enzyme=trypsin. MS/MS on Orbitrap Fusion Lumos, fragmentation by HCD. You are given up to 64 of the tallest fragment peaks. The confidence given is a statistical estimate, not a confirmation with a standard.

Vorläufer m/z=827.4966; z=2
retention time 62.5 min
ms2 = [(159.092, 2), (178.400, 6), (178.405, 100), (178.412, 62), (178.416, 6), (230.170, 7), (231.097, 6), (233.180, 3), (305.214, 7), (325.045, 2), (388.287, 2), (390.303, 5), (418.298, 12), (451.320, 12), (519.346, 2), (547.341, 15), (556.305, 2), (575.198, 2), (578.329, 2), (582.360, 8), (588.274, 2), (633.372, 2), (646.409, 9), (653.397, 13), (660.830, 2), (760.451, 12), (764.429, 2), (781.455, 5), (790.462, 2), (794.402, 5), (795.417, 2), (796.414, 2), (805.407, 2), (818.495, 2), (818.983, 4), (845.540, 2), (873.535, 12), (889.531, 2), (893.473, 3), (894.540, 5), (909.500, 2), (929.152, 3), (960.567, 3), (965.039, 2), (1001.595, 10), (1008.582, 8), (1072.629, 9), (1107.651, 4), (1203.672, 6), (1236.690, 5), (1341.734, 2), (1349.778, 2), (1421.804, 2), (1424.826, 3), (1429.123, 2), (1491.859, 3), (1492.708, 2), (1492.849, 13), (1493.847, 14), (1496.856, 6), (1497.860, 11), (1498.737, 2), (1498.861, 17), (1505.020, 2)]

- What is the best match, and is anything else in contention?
  (tmtpro)-LEVNLQAMK(tmtpro) 99%

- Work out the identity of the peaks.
  whole tag: 305.214
a1: 390.303
b1: 418.298
y1: 451.320
a2: 519.346
b2: 547.341
y2: 582.360
b3: 646.409
y3: 653.397
b4: 760.451
y4-17: 764.429
y4: 781.455
parent-18^2: 818.495
parent-17^2: 818.983
a5: 845.540
b5: 873.535
y5: 894.540
b6: 1001.595
y6: 1008.582
b7: 1072.629
y7: 1107.651
b8: 1203.672
y8: 1236.690